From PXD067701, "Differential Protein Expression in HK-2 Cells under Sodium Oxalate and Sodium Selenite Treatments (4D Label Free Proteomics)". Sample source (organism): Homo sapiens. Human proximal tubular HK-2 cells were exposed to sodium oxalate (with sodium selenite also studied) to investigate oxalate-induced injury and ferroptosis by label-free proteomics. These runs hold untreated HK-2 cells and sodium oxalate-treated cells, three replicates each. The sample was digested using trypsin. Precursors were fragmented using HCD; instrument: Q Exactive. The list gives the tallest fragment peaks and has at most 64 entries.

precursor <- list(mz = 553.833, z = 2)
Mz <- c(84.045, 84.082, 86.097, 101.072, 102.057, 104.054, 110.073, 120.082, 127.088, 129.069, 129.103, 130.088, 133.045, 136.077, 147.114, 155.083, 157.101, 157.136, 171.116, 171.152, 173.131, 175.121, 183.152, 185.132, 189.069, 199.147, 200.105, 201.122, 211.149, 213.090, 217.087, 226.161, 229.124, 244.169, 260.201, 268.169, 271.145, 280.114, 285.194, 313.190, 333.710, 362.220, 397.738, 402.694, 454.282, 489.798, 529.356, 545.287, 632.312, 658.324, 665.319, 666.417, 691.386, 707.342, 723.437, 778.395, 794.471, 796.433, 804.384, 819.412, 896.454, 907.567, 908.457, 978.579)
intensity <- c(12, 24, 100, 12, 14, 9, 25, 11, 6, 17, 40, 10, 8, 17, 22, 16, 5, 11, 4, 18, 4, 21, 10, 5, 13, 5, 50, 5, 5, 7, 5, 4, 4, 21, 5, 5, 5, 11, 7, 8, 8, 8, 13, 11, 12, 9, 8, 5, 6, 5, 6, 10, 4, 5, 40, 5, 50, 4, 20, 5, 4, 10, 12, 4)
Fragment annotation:
Q-NH3 immonium	84.045
L/I immonium	86.097
a2	101.072
H immonium	110.073
b2	129.069
internal AL-CO	157.136
y1	175.121
internal AL	185.132
b3	200.105
a4	285.194
b4	313.190
y5 2+	333.710
y6 2+	362.220
y7 2+	397.738
y8 2+	454.282
y9 2+	489.798
y4	529.356
y5	666.417
y6	723.437
y7	794.471
y8	907.567
Putative peptide: GAALAGHQLIR
Match probability: 0.99
Modifications: none
Molecular formula: C48H83N17O13
Intensity explained: 51%
Backbone bonds with an ion: 7 of 10
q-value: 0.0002
From protein: DNA-dependent protein kinase catalytic subunit (PRKDC, P78527)
Organism: Homo sapiens
Observed mass: 1105.651 Da
Cleavage: one end was not made by the enzyme